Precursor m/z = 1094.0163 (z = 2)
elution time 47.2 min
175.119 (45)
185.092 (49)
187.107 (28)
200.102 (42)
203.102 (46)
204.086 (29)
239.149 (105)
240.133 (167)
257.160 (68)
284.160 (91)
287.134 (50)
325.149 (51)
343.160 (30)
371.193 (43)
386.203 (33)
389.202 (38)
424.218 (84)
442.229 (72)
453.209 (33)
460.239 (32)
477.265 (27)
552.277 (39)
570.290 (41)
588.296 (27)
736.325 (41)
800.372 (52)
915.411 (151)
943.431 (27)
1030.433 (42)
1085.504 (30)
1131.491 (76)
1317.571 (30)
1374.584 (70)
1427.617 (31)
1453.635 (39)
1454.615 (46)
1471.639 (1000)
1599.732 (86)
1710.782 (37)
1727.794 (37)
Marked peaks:
- 175.119: y1 +R
- 915.411: y7
- 1030.433: y8 +D
- 1131.491: y9 +T
- 1317.571: y10 +W
- 1374.584: y11 +G
- 1471.639: y12 +P
- 736.325: y12^2
- 1599.732: y13 +K
- 800.372: y13^2
- 1727.794: y14 +Q
- 943.431: y16^2 +SA
- 203.102: b2 +TT
- 389.202: b4 +VS
- 460.239: b5 +A
- 588.296: b6 +Q
- 1453.635: y12-H2O
- 1454.615: y12-NH3
- 1710.782: y14-NH3
- 185.092: b2-H2O
- 284.160: b3-H2O
- 371.193: b4-H2O
- 442.229: b5-H2O
- 570.290: b6-H2O
- 1085.504: precursor-NH3^2
- 187.107: int. VS
- 200.102: int. AQ
- 257.160: int. QK
- 287.134: int. SAQ
- 386.203: int. VSAQ
Sequences that fit:
#1 TTVSAQKPGWTDC(cam)FNTAFR [confident]
Mods: carbamidomethylation on C13; Elemental formula: C96H143N27O30S; Calculated mass: 2186.0215 Da; Cleavages seen: 12 of 18; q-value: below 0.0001; Observed mass: 2186.018 Da; Order not fixed by the main ion series: C13-F18

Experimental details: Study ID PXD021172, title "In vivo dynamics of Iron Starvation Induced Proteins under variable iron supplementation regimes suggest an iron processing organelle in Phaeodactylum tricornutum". Sample species: Phaeodactylum tricornutum. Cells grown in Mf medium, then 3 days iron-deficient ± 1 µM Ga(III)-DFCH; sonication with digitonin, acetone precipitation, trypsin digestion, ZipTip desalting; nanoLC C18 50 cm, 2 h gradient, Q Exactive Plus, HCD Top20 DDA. Experimental condition: material: cells. Proteins were digested with trypsin. Which instrument? Q Exactive Plus.